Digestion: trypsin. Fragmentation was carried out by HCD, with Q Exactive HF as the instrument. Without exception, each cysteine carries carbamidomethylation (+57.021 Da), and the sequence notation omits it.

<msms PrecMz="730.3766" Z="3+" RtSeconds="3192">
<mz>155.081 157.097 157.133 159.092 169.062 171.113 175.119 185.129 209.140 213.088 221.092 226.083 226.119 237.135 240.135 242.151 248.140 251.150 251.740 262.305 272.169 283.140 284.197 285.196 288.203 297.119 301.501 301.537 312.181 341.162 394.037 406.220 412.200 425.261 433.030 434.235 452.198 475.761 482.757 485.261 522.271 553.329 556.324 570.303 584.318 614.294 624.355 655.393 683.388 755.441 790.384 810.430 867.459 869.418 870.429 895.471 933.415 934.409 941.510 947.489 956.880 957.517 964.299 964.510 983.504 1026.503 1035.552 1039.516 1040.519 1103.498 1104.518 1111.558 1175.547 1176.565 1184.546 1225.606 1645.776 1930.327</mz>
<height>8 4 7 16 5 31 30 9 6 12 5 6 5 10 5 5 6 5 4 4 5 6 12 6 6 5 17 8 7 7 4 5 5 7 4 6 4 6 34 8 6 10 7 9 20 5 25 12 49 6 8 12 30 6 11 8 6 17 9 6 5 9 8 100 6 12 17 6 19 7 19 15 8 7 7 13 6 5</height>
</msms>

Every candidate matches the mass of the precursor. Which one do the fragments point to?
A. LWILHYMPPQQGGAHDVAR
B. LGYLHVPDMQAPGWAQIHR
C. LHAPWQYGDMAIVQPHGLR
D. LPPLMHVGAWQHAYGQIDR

B.

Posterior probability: 99%
What each peak is: [(175.119, "y1"), (312.181, "y2"), (425.261, "y3"), (553.329, "y4"), (624.355, "y5"), (810.430, "y6"), (867.459, "y7"), (434.235, "y7^2+"), (964.510, "y8"), (482.757, "y8^2+"), (1035.552, "y9"), (171.113, "b2"), (584.318, "b5"), (683.388, "b6"), (895.471, "b8"), (1026.503, "b9"), (1225.606, "b11"), (947.489, "y8-NH3"), (556.324, "a5"), (655.393, "a6"), (155.081, "int(PG)"), (209.140, "int(HV-CO)"), (213.088, "int(PD)"), (221.092, "int(GY)"), (226.119, "int(APG)"), (237.135, "int(HV)"), (242.151, "int(QI)"), (251.150, "int(LH)"), (341.162, "int(PGW)"), (412.200, "int(APGW)"), (159.092, "imm(W)")]